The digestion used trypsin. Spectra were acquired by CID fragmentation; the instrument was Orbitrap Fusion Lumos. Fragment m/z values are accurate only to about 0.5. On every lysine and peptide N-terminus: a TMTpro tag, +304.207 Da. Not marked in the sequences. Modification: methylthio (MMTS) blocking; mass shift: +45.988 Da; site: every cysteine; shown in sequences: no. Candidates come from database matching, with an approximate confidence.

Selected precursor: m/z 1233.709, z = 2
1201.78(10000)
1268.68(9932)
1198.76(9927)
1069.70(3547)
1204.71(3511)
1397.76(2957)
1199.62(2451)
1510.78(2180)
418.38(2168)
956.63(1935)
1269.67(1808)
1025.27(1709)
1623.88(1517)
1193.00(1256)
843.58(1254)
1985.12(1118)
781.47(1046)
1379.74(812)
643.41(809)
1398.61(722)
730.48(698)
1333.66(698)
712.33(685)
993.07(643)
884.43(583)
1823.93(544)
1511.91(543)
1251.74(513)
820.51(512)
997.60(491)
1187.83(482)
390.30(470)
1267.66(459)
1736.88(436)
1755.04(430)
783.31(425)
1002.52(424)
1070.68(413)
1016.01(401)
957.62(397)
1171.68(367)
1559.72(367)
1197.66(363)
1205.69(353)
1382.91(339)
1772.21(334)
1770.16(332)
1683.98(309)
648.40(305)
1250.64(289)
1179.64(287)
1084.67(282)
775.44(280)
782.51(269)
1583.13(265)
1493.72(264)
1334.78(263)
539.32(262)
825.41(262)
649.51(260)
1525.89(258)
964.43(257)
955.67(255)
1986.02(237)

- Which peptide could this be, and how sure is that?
  LPGASLLLEPSSLTANM[+15.9949]K
Certainty: secure

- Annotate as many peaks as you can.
  783.31 y4; 884.43 y5; 997.60 y6; 1084.67 y7; 1171.68 y8; 1268.68 y9; 1397.76 y10; 1510.78 y11; 1623.88 y12; 1823.93 y14; 1025.27 y17^2; 418.38 b1; 643.41 b4; 730.48 b5; 843.58 b6; 956.63 b7; 1069.70 b8; 1198.76 b9; 1382.91 b11; 1683.98 b14; 1755.04 b15; 1250.64 y9-H2O; 1251.74 y9-NH3; 1379.74 y10-H2O; 1493.72 y11-NH3; 1016.01 y17-H2O^2; 825.41 b6-H2O; 390.30 a1; 957.62 b7 M+1; 1070.68 b8 M+1; 1199.62 b9 M+1; 1269.67 y9 M+1; 1398.61 y10 M+1; 1511.91 y11 M+1

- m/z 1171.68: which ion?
  m/z 1171.68 is identified as y8, representing the last 8 residues (SSLTANMK), charge 1+.

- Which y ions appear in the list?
  y4, y5, y6, y7, y8, y9, y10, y11, y12, y14 and y17.

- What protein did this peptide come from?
  ALK tyrosine kinase receptor (ALK, Q9UM73), residues 1550 to 1567.

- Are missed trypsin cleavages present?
  No missed cleavages.